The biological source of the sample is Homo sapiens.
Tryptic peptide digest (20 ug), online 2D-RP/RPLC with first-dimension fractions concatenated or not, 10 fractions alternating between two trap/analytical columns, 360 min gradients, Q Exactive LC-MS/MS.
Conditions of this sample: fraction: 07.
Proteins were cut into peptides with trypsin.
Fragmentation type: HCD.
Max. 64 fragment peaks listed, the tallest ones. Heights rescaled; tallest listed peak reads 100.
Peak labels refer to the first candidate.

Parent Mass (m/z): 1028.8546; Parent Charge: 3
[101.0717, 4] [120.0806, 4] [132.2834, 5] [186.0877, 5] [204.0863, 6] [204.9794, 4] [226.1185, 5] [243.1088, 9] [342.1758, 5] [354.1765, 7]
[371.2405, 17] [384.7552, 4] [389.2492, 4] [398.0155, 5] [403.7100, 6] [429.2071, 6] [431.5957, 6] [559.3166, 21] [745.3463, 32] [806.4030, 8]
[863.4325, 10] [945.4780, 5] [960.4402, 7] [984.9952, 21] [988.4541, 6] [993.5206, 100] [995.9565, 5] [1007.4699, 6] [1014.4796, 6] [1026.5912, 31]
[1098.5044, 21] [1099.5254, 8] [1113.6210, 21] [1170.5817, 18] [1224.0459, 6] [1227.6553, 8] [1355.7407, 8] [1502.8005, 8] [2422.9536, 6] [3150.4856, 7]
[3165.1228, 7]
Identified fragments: immonium Q = 101.0717, immonium F = 120.0806, int. PQ = 226.1185, b2 = 243.1088, b3 = 342.1758, int. PQQ = 354.1765, y3 = 371.2405, b4 = 429.2071, y5 = 559.3166, b7 = 745.3463, y19-NH3^2 = 984.9952, y19^2 = 993.5206, y10 = 1026.5912, b10 = 1098.5044, y11 = 1113.6210, y12 = 1227.6553, y13 = 1355.7407, y14 = 1502.8005
Likeliest peptide: NQVSSQTPQQPPTSTFQNSPSALVSTPVR picked at isotope +1 (90%)
Molecular formula: C131H211N39O47 | Source protein: Nuclear receptor corepressor 1 (NCOR1, O75376) | Position in protein: 2066-2094 | Protein's organism: Homo sapiens | Measured neutral mass: 3083.542 Da (M+1 peak) | Stretches of unproven order: N1-Q2, S5-T7, P8-Q10, P11-T15, P20-V24, S25-T26, P27-R29